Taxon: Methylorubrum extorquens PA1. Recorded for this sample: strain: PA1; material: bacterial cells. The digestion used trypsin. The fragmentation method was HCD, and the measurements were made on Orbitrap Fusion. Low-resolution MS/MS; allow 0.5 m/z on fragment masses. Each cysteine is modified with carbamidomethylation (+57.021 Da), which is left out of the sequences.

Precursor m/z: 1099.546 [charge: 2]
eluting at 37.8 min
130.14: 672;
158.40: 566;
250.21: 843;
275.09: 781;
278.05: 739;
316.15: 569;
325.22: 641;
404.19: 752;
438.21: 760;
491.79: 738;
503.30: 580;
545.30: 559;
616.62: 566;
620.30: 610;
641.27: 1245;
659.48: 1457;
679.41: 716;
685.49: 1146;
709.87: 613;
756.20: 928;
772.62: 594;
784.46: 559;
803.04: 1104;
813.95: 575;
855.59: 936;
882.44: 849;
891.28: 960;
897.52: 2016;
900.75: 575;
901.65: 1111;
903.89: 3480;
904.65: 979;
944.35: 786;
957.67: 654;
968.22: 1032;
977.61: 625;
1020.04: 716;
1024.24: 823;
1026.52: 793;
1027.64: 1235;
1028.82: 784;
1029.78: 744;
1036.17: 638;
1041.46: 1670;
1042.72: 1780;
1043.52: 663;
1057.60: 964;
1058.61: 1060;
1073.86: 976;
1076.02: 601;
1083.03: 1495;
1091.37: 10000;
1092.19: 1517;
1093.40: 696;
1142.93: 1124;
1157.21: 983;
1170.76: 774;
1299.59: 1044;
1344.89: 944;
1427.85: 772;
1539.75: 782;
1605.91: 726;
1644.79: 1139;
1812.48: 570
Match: NYDSNNFSDLKQINKGNVK (almost certain, 99%)
Chemical formula: C94H148N28O33
Calculated mass: 2197.0764 Da
Bond coverage: 11 of 18
Precursor neutral mass: 2197.077 Da
Annotated peaks: 130.14 y1-NH3, 250.21 a2, 278.05 b2, 545.30 y5, 659.48 y6, 772.62 y7, 803.04 y14++, 855.59 b7, 900.75 y8, 903.89 y16++, 968.22 b17-H2O++, 1042.72 y18++, 1057.60 b9, 1170.76 b10, 1539.75 b13